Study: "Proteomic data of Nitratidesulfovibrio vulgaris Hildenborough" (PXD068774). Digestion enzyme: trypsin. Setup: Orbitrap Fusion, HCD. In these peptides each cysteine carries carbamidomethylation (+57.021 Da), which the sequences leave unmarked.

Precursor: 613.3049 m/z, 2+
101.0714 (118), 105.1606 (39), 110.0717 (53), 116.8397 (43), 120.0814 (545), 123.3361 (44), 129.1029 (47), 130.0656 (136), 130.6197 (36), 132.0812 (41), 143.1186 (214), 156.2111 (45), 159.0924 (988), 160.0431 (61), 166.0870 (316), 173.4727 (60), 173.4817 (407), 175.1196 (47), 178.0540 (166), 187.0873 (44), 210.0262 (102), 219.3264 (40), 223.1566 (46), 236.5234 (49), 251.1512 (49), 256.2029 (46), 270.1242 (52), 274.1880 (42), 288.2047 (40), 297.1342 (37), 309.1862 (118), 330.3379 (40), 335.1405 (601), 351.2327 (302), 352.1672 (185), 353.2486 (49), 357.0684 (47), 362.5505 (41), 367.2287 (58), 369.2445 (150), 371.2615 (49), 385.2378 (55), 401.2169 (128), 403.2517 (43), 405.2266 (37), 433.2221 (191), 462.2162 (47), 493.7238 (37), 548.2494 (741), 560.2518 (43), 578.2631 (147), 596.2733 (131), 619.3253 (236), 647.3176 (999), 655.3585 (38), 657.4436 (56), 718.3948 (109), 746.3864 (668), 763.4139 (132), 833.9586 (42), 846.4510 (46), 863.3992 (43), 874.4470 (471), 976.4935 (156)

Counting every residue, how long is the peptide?
Its length is 10 residues.

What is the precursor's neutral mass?
1224.595 Da, the result of (m/z minus 1.00728) times 2.

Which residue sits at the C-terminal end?
Phenylalanine, F.

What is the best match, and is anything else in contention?
(-17.03)-QALHDVVQWF [99%]

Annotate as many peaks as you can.
imm. Q = 101.0714, imm. H = 110.0717, imm. F = 120.0814, imm. W = 159.0924, y1 = 166.0870, internal LH-CO = 223.1566, internal LH = 251.1512, y2 = 352.1672, a4 = 405.2266, b4 = 433.2221, y3-H2O = 462.2162, b5 = 548.2494, a6 = 619.3253, b6 = 647.3176, a7 = 718.3948, b7 = 746.3864, a8 = 846.4510, b8 = 874.4470

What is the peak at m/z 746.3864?
m/z 746.3864: b7, the first 7 residues (QALHDVV), charge 1+.

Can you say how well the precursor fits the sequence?
From the calculated m/z, 613.3037, an error of +2.0 ppm follows.